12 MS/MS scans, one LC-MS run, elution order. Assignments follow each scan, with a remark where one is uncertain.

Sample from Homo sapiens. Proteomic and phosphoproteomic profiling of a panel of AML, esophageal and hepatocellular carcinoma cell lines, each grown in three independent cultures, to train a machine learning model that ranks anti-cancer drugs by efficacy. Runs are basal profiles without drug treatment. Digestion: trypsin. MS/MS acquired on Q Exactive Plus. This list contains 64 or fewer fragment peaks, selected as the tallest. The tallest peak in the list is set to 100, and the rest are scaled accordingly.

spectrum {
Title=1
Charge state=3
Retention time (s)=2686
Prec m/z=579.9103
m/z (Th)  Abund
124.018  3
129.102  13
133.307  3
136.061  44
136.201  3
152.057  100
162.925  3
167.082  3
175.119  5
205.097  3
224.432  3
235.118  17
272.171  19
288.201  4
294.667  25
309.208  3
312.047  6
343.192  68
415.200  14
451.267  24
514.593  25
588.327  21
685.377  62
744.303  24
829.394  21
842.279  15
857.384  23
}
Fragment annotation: y1 +R at 175.119, y2 +L at 288.201, y3 +Y at 451.267, y4 +H at 588.327, y4^2 at 294.667, y5 +P at 685.377, y5^2 at 343.192, b8-98 at 842.279, internal PH at 235.118
Suggested sequence: S(+79.97)Y(+79.97)GSRN(+0.98)GGIPHYLR (0.70)

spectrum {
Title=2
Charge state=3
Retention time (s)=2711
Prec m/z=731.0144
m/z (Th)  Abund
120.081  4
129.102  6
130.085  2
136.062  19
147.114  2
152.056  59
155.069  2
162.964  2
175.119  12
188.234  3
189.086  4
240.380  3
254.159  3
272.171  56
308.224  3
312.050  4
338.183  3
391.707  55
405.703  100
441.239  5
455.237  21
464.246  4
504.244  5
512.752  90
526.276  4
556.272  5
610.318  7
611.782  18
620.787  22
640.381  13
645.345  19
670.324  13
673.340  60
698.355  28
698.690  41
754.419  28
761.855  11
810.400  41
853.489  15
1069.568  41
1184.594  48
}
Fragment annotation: y1 +R at 175.119, y2 +P at 272.171, b2 +RP at 254.159, b5 +GQS at 526.276, b6 +F at 673.340, b7 +H at 810.400, b7^2 at 405.703, b8^2 +V at 455.237, b9^2 +N(+0.98) at 512.752, y6-18 at 640.381, y7-18 at 754.419, y8-18 at 853.489, y10-98 at 1069.568, y11-98 at 1184.594, b11-98^2 at 611.782, b14-98^2 at 761.855, a6 at 645.345, p-98^3 at 698.355, imm(F) at 120.081, p-98^3 iso1 at 698.690
Suggested sequence: RPGQSFHVN(+0.98)S(+79.97)EVNSVLSPR (0.70)

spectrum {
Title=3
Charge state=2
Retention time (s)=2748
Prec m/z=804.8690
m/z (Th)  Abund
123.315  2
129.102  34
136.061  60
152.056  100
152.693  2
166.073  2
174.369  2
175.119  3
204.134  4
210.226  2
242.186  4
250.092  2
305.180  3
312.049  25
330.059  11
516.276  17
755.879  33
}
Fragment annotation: y2 +GK at 204.134, y3 +T at 305.180, y5 +PN at 516.276, b2 +KL at 242.186, y1-18 at 129.102, p-98^2 at 755.879
Suggested sequence: KLTFDSSFS(+79.97)PNTGK (0.60); else KLTFDS(+79.97)SFSPNTGK (0.10); else KLTFDSS(+79.97)FSPNTGK (0.10); else KLT(+79.97)FDSSFSPNTGK (0.05)
Same sequence; the site is what is uncertain.

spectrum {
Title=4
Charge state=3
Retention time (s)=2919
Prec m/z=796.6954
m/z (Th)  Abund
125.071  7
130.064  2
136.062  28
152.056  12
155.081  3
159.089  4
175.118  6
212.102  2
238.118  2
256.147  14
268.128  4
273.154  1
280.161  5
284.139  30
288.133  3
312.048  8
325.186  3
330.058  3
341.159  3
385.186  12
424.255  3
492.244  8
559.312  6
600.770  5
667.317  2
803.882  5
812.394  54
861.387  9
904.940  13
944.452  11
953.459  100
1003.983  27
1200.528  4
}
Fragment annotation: y1 +R at 175.118, y4 +PMR at 559.312, y4^2 at 280.161, y17^2 at 861.387, b2 +PW at 284.139, b3 +T at 385.186, b6 +PGQ at 667.317, y10-98^2 at 492.244, y12-98 at 1200.528, y12-98^2 at 600.770, y17-98^2 at 812.394, y19-98^2 at 904.940, y20-98^2 at 953.459, y21-98^2 at 1003.983, a2 at 256.147, internal PG at 155.081, internal PGG at 212.102, internal WT at 288.133, internal PGGL at 325.186, internal PGGLV at 424.255, imm(W) at 159.089
Suggested sequence: PWTPGQPGGLVGC(+57.02)PGSGGS(+79.97)PMRR (0.80); else PWTPGQPGGLVGC(+57.02)PGS(+79.97)GGSPMRR (0.10)
Same sequence; the site is what is uncertain.

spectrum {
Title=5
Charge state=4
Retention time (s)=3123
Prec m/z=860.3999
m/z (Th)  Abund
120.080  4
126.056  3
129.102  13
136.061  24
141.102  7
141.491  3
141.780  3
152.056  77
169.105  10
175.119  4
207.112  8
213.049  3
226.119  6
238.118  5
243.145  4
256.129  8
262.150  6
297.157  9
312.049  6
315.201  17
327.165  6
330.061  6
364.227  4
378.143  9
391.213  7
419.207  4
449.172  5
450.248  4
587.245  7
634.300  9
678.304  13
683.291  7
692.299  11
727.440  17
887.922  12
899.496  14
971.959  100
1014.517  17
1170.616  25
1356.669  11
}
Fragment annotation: y3 +PAK at 315.201, y7 at 727.440, y7^2 at 364.227, y9 +GD at 899.496, y9^2 at 450.248, y10 +D at 1014.517, y12 +GV at 1170.616, y14 +AN(+0.98) at 1356.669, y18^2 at 887.922, y20^2 +PA at 971.959, b13^2 at 692.299, y1-18 at 129.102, b13-18^2 at 683.291, internal SPA-18 at 238.118, internal NK at 243.145, internal SPA at 256.129, internal PASA at 327.165, internal PASAME at 587.245, imm(F) at 120.080
Suggested sequence: T(+79.97)PSSPSKSPASFEIPASAMEAN(+0.98)GVDGDGLNKPAK (0.90)
Precursor mass error: +0.2 ppm

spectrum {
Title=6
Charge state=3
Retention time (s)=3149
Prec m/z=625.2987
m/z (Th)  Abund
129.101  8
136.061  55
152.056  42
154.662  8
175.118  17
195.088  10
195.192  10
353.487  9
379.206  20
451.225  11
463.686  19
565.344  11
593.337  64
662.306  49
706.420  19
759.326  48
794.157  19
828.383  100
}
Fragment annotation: y1 +R at 175.118, y5 at 662.306, y7^2 +PS(+79.97) at 463.686, b2 +HG at 195.088, b4 +LA at 379.206, b6 +TL at 593.337, b7 +L at 706.420, y7-98 at 828.383, a6 at 565.344
Suggested sequence: HGLATLLNQPS(+79.97)PMMQR (0.90)
Precursor mass error: +0.2 ppm; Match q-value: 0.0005

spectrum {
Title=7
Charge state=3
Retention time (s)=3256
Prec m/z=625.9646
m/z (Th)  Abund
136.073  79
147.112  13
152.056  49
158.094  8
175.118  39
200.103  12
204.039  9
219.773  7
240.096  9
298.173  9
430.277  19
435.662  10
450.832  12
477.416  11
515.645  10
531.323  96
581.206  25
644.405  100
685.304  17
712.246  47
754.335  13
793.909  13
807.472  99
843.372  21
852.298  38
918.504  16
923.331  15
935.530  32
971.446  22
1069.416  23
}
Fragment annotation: y1 +R at 175.118, y4 +AAL at 430.277, y5 +T at 531.323, y6 +I at 644.405, y7 +Y at 807.472, y8 +Q at 935.530, b5 at 581.206, b6 +M at 712.246, b8^2 +AS at 435.662, b10 +AQ at 1069.416, y1-17 at 158.094, y8-17 at 918.504, b7-98 at 685.304, b8-18 at 852.298, b9-98 at 843.372, b9-18 at 923.331, b10-98 at 971.446, internal AQ at 200.103, imm(Y) at 136.073
Suggested sequence: RAS(+79.97)GEMASAQYITAALR (0.99)
Precursor mass error: +0.5 ppm; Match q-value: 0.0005

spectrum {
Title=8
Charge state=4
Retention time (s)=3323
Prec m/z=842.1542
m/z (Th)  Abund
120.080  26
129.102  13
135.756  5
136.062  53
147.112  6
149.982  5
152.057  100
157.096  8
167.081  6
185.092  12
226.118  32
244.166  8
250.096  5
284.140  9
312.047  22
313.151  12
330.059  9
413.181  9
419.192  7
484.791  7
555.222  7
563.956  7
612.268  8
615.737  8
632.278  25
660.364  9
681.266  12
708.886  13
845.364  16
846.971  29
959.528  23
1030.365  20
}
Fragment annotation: y1 +K at 147.112, y2 +P at 244.166, y5 +SGS(+79.97) at 555.222, y10 at 1030.365, y13^2 +PSF at 681.266, b9^2 at 484.791, b16^2 at 846.971, b18^2 +PQ at 959.528, y1-18 at 129.102, y3-98^2 at 157.096, y9-98 at 845.364, y13-98^2 at 632.278, internal PQS at 313.151, internal PWE at 413.181, internal SPSF at 419.192, imm(F) at 120.080
Suggested sequence: IKKPSLVSDLPWEGAAPQSPSFSGSEDSGS(+79.97)PK (0.70); else IKKPSLVSDLPWEGAAPQSPSFSGSEDS(+79.97)GSPK (0.15)
Same sequence; the site is what is uncertain.

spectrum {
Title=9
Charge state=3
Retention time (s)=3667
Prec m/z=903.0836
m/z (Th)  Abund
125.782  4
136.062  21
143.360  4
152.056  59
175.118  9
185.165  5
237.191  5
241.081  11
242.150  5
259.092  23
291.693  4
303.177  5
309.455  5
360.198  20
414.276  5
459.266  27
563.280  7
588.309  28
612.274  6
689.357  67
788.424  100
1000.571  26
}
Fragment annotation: y1 +R at 175.118, y2 +Q at 303.177, y3 +G at 360.198, y4 +V at 459.266, y5 +E at 588.309, y6 +T at 689.357, y7 +V at 788.424, y9 +VI at 1000.571, b3 +GAL at 242.150, internal EE-18 at 241.081, internal EE at 259.092
Suggested sequence: GALNGQGALNS(+79.97)QEEEEVIVTEVGQR (0.90)
Precursor mass error: -7.7 ppm; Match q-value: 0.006

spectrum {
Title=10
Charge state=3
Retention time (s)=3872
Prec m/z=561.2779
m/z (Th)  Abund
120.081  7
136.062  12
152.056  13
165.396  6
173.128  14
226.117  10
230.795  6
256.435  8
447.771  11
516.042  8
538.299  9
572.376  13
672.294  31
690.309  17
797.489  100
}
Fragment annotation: y5 at 572.376, y7 +PQ at 797.489, y8^2 +P at 447.771, b7-98 at 690.309, internal PQ at 226.117, internal PQLQA at 538.299, imm(F) at 120.081
Suggested sequence: S(+79.97)LSDFTGPPQLQALK (0.30); else SLS(+79.97)DFTGPPQLQALK (0.20); else SLSDFT(+79.97)GPPQLQALK (0.10)
Same sequence; the site is what is uncertain.

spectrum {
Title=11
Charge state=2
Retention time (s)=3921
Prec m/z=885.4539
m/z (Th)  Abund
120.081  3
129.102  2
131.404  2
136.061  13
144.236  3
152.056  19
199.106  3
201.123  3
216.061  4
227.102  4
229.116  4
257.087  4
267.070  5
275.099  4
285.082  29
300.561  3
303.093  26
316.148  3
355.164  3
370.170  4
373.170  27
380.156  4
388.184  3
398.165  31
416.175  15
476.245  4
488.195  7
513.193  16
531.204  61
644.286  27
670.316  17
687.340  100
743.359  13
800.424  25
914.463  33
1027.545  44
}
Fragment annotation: y4 at 476.245, y6 +PN at 687.340, y7 +L at 800.424, y8 +N at 914.463, y9 +I at 1027.545, b2 +(+43.01)-DG at 216.061, b3 +S at 303.093, b4 +I at 416.175, b5 +D at 531.204, b6 +L at 644.286, b7 +V at 743.359, y1-18 at 129.102, y6-17 at 670.316, b3-18 at 285.082, b4-18 at 398.165, b5-18 at 513.193, a3 at 275.099, a4 at 388.184, internal SI at 201.123, internal ID at 229.116, internal SID at 316.148, internal GSID at 373.170
Suggested sequence: (+43.01)-DGSIDLVINLPNNNTK (0.90)
Precursor mass error: -1.3 ppm; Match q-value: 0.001

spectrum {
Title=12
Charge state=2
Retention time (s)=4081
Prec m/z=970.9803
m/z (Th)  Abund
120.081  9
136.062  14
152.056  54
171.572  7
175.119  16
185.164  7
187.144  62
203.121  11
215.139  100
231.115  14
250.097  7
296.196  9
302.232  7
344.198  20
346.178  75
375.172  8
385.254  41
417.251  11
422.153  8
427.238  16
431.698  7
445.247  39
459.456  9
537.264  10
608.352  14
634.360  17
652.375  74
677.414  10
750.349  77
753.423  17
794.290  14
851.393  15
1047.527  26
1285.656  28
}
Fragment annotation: y1 +R at 175.119, y3 +PI at 385.254, y6 +PTS(+79.97) at 750.349, y7 +T at 851.393, b2 +TI at 215.139, b3 +M at 346.178, b4 +V at 445.247, y6-98 at 652.375, y7-98 at 753.423, y12-98 at 1285.656, b4-18 at 427.238, a2 at 187.144, a4 at 417.251, internal MV-28 at 203.121, internal MV at 231.115, internal IMV at 344.198, imm(F) at 120.081
Suggested sequence: TIMVLFADQATPTS(+79.97)PIR (0.95)
Precursor mass error: -0.9 ppm